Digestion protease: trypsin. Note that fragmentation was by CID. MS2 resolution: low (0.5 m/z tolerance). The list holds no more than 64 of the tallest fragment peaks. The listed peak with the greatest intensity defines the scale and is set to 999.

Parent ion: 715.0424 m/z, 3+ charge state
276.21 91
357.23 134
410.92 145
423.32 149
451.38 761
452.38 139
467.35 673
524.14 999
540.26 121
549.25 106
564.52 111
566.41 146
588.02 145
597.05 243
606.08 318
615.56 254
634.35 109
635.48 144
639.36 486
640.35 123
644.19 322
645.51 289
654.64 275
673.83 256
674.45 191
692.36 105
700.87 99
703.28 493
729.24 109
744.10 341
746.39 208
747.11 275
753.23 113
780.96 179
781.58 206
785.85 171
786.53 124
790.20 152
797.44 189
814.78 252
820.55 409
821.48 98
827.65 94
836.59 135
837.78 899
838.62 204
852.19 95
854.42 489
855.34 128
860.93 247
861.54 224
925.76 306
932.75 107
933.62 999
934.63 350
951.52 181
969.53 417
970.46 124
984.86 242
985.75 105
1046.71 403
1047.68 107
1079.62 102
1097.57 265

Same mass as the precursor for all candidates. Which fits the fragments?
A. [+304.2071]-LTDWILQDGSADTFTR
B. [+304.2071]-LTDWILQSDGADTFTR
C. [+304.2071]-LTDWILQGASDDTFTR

Choice A, [+304.2071]-LTDWILQDGSADTFTR.

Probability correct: 99%
Ion assignments:
276.21 y(2)
423.32 y(3)
549.25 y(10)^2
606.08 y(11)^2
634.35 b(3)
639.36 y(5)
640.35 y(5) iso1
645.51 b(8)^2
744.10 b(11)-H2O^2
753.23 b(11)^2
797.44 y(7)
820.55 b(4)
821.48 b(4) iso1
852.19 b(13)-H2O^2
854.42 y(8)
855.34 y(8) iso1
860.93 b(13)^2
925.76 b(14)-H2O^2
933.62 b(5)
969.53 y(9)
970.46 y(9) iso1
1046.71 b(6)
1047.68 b(6) iso1
1097.57 y(10)